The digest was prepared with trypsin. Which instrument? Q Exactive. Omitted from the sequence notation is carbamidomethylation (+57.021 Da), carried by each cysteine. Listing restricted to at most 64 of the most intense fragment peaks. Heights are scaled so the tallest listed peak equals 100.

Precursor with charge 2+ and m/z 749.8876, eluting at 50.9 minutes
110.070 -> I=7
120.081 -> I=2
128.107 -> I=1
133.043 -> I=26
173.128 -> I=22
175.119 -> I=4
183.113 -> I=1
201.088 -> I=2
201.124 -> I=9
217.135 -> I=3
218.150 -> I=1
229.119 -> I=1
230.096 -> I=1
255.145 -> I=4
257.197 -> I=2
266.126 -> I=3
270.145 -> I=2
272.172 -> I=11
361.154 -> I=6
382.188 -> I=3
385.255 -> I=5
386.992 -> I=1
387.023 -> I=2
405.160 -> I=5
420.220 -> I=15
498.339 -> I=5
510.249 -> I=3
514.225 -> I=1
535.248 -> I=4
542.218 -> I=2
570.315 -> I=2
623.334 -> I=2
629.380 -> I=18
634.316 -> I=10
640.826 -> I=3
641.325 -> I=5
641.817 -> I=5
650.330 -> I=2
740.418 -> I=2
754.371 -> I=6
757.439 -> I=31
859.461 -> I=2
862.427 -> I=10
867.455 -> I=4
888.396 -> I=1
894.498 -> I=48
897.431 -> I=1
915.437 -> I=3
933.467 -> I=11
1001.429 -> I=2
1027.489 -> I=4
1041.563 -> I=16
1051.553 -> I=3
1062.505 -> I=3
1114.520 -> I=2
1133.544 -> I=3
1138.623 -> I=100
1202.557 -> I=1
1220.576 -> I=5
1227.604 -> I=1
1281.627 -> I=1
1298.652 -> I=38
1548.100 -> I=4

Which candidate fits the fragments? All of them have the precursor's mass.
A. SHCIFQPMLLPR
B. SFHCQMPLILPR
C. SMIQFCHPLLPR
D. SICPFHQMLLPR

D, which is SICPFHQMLLPR.

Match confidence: firm
Fragment ions: 175.119 = y1, 272.172 = y2, 385.255 = y3, 498.339 = y4, 629.380 = y5, 757.439 = y6, 894.498 = y7, 1041.563 = y8, 1138.623 = y9, 1298.652 = y10, 201.124 = b2, 361.154 = b3, 1001.429 = b8, 1114.520 = b9, 1227.604 = b10, 255.145 = y2-NH3, 740.418 = y6-NH3, 1281.627 = y10-NH3, 183.113 = b2-H2O, 173.128 = a2, 266.126 = internal HQ, 382.188 = internal PFH, 405.160 = internal CPF, 510.249 = internal PFHQ, 542.218 = internal CPFH, 754.371 = internal PFHQML, 110.070 = immonium H, 120.081 = immonium F, 133.043 = immonium C(cam)
Another precursor seems to contribute: LSLDEDKNLSAEAIDVDSGTR, 3+, precursor 750.04. Ions: 420.220 = y4, 535.248 = y5, 634.316 = y6, 862.427 = y8, 915.437 = b8, 933.467 = y9, 1062.505 = y10, 1133.544 = y11, 1220.576 = y12